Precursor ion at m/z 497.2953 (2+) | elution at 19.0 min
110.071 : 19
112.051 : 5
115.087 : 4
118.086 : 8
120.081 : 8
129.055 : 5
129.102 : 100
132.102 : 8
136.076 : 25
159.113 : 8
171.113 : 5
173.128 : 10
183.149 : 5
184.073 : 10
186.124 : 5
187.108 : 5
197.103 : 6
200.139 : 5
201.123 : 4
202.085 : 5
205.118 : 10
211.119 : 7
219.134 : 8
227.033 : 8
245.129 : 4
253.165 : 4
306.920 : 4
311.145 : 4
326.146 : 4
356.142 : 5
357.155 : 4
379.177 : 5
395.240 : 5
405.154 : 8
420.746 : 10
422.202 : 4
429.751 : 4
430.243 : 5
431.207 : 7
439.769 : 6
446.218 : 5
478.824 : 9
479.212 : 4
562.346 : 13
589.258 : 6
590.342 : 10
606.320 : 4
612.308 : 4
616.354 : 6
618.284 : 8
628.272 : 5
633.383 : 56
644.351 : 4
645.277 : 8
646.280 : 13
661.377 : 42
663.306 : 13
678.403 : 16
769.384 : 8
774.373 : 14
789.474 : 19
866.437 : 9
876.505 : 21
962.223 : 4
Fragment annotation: 118.086 y1 +V, 205.118 y2 +S, 590.342 b5, 661.377 b6 +A, 789.474 b7 +K, 395.240 b7 2+, 876.505 b8 +S, 187.108 y2-H2O, 644.351 b6-NH3, 429.751 b8-H2O 2+, 430.243 b8-NH3 2+, 562.346 a5, 633.383 a6, 120.081 immonium F
Proposed peptides: {"KRASFAKSV": 0.99}
Elemental formula: C44H76N14O12
Calculated monoisotopic mass: 992.5767 Da
Share of listed intensity explained: 31%
Bond coverage: 4 of 8

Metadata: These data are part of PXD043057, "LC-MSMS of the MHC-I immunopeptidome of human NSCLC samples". Taxonomy: Homo sapiens. Experimental condition: material: lung tumor tissue; clinical group: non-small cell lung carcinoma; extract: MHC class I immunoprecipitation (W6/32), eluted peptides. Digestion: none; peptides measured without protease treatment. Acquisition was done on orbitrap.